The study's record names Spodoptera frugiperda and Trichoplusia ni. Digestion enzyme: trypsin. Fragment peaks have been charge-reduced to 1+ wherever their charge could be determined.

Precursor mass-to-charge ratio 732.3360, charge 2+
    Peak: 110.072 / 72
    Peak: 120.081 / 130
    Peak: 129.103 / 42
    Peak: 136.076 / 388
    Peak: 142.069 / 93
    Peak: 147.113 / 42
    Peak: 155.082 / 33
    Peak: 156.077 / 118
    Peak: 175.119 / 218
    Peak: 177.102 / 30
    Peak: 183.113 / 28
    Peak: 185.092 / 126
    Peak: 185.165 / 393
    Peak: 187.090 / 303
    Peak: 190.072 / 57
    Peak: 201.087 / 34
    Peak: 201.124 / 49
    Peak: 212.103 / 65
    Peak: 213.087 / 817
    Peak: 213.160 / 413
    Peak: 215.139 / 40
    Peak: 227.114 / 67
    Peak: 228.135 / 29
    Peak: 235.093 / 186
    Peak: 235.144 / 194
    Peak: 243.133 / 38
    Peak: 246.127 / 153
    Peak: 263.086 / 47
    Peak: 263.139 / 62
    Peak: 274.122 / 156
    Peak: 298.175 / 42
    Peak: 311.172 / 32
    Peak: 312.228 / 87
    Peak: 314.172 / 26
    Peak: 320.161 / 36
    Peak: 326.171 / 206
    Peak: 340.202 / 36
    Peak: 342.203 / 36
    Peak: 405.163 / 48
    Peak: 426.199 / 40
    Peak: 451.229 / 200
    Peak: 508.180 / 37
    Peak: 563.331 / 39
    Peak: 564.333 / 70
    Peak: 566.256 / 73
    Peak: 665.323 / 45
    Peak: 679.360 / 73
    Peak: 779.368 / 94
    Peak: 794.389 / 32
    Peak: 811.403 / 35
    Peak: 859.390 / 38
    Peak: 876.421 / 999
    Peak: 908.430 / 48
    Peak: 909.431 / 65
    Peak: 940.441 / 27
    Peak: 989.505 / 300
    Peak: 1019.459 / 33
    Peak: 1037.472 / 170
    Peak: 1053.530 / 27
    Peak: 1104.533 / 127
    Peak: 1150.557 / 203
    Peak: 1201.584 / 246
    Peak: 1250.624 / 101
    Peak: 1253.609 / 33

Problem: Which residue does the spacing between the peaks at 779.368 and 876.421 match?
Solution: A residue mass of 97.053, that of proline (P), matches the observed gap of 97.053.

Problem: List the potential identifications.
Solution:
* MMPDLPNVDFER | 99%

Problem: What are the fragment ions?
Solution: 120.08 -> immonium F, 175.12 -> y1, 235.09 -> a2, 263.09 -> b2, 311.17 -> int PNV, 326.17 -> int PDL, 426.20 -> int PNVD, 451.23 -> y3, 566.26 -> y4, 665.32 -> y5, 779.37 -> y6, 859.39 -> y7-NH3, 876.42 -> y7, 989.51 -> y8, 1104.53 -> y9, 1201.58 -> y10